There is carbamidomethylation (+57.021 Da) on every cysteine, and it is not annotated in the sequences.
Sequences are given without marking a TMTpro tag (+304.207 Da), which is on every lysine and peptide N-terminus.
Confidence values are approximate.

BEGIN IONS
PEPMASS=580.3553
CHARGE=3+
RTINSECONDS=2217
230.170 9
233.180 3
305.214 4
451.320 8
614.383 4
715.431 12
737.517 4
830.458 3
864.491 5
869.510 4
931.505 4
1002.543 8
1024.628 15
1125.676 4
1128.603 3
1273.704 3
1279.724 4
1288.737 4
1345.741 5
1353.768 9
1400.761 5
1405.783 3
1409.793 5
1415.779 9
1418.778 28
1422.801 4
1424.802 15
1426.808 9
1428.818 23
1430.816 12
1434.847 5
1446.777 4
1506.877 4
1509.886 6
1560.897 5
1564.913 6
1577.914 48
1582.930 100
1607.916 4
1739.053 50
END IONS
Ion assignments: y(1) = 451.320, y(2) = 614.383, y(3) = 715.431, y(4) = 830.458, y(5) = 931.505, y(6) = 1002.543, b(1) = 737.517, b(4) = 1024.628, b(5) = 1125.676, b(6) = 1288.737, precursor = 1739.053, intact tag = 305.214
Candidate: KATDTYK - 90%
PTMs: only the fixed ones | Calculated monoisotopic mass: 1738.0447 Da | Error: -0.3 ppm | Order taken from the database: none

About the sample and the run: This one is from Rattus norvegicus. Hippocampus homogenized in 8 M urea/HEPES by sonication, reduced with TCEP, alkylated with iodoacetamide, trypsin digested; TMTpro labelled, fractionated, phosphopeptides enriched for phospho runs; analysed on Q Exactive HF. Conditions of this sample: material: hippocampus; time: young adult (8 weeks old at start); tmt mix: ethanol gavage and water gavage rats; fraction: 12. Enzyme used for proteolysis: trypsin. The instrument used was Q Exactive HF.